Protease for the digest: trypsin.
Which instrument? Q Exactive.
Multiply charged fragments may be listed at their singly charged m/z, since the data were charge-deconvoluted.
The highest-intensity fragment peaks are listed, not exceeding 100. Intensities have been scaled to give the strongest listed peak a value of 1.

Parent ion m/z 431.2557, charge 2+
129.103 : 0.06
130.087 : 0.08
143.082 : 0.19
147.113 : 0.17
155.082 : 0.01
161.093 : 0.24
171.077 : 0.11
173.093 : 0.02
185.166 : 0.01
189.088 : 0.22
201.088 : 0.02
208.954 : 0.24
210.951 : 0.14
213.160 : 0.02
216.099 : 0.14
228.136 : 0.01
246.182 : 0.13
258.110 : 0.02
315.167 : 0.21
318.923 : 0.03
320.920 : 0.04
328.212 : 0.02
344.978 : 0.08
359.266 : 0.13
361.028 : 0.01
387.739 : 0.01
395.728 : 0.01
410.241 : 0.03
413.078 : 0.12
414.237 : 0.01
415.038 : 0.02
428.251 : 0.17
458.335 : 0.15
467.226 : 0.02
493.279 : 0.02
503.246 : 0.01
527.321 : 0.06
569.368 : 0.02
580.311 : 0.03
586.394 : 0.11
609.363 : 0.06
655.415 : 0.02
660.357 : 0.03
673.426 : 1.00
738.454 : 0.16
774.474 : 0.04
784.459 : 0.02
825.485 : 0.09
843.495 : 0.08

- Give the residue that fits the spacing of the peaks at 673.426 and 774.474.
  They sit 101.048 apart, and that matches threonine (T) (residue mass 101.048).

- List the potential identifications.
  STSQVLVK
Match probability: 0.99
Not ruled out: none in contention

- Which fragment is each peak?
  y6: 673.426
a2: 161.093
b2: 189.088
int SQV: 315.167
y1: 147.113
int SQVL: 428.251
y4: 458.335
int SQ: 216.099
y2: 246.182
y3: 359.266
y5: 586.394
b2-H2O: 171.077
y1-NH3: 130.087
y1-H2O: 129.103
y7: 774.474
y5-NH3: 569.368
y6-H2O^2+: 328.212
y6-H2O: 655.415
b3-H2O: 258.110
int VL: 213.160
int QV: 228.136
int VL-CO: 185.166
b5: 503.246
y7^2+: 387.739

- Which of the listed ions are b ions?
  b2 and b5.

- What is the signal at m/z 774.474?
  m/z 774.474 is labelled y7, which refers to the last 7 residues (TSQVLVK), charge 1+.

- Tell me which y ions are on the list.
  y1, y2, y3, y4, y5, y6 and y7.